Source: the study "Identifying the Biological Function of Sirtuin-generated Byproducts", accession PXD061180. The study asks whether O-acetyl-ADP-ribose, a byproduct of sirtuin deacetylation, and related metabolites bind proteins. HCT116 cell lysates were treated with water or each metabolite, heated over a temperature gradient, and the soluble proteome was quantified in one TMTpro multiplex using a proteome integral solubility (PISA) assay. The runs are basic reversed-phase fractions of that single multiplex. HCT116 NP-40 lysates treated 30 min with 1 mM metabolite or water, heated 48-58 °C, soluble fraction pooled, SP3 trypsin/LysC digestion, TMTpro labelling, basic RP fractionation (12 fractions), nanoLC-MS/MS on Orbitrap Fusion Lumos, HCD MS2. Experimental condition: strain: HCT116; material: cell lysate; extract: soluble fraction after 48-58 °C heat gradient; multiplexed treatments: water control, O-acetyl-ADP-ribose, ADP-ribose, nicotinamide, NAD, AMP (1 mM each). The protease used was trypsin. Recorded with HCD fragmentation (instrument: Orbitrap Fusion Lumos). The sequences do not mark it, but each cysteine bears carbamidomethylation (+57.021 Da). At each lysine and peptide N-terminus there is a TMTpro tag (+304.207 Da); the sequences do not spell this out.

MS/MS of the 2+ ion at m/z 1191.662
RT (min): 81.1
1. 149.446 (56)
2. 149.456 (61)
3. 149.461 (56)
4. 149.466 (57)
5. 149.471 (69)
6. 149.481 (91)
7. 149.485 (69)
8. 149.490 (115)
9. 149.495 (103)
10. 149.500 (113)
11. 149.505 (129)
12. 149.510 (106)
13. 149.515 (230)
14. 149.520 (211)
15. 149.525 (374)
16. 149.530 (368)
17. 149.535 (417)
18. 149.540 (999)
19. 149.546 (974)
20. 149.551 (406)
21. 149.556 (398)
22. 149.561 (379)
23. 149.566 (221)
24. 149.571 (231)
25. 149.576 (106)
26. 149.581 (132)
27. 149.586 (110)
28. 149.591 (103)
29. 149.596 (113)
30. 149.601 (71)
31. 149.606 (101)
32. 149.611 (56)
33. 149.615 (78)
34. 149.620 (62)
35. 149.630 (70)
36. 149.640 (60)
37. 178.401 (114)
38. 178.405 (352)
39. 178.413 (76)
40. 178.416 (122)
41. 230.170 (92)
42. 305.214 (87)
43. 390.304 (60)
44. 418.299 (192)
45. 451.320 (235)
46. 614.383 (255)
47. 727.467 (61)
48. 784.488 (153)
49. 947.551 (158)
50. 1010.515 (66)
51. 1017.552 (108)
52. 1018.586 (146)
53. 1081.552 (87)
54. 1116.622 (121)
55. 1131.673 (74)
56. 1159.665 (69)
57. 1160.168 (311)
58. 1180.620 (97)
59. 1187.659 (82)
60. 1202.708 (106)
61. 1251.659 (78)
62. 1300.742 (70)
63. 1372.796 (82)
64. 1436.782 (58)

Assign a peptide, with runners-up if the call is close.
LM(ox)NETTAVALAYGIYK (very high)

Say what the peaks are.
y1 = 451.320, y2 = 614.383, y3 = 727.467, y4 = 784.488, y5 = 947.551, y6 = 1018.586, y7 = 1131.673, y8 = 1202.708, b1 = 418.299, b6 = 1010.515, b7 = 1081.552, b8 = 1180.620, b9 = 1251.659, b7-CH4SO = 1017.552, b8-CH4SO = 1116.622, b9-CH4SO = 1187.659, b10-CH4SO = 1300.742, a1 = 390.304, p-CH4SO++ = 1159.665, intact tag = 305.214

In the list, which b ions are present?
b1, b6, b7, b8 and b9.

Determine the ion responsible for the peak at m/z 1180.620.
m/z 1180.620 represents b8, namely the first 8 residues (LMNETTAV), charge 1+.